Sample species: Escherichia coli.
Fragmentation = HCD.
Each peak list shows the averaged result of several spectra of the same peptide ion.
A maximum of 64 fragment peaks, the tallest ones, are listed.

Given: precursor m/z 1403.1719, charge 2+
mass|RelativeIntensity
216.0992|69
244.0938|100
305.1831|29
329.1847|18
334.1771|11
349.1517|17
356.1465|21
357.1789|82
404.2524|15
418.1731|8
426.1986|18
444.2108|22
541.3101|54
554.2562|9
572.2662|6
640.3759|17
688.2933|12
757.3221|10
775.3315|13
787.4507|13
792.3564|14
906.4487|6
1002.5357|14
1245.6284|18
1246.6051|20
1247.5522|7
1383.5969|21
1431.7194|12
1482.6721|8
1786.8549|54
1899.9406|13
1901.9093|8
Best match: NELSQ[+0.9840]YGILPEEWGGESQFVHVSAK - 98%
Modified residues: deamidation on Q5 | Formula: C126H185N31O42
Assigned peaks: 216.0992 -> a2; 244.0938 -> b2; 305.1831 -> y3; 329.1847 -> a3; 334.1771 -> int(YGI); 356.1465 -> int(PEE); 357.1789 -> b3; 404.2524 -> y4; 426.1986 -> b4-H2O; 444.2108 -> b4; 541.3101 -> y5; 640.3759 -> y6; 775.3315 -> b7-H2O; 787.4507 -> y7; 1002.5357 -> y9; 1245.6284 -> b11; 1431.7194 -> y13; 1786.8549 -> y16; 1899.9406 -> y17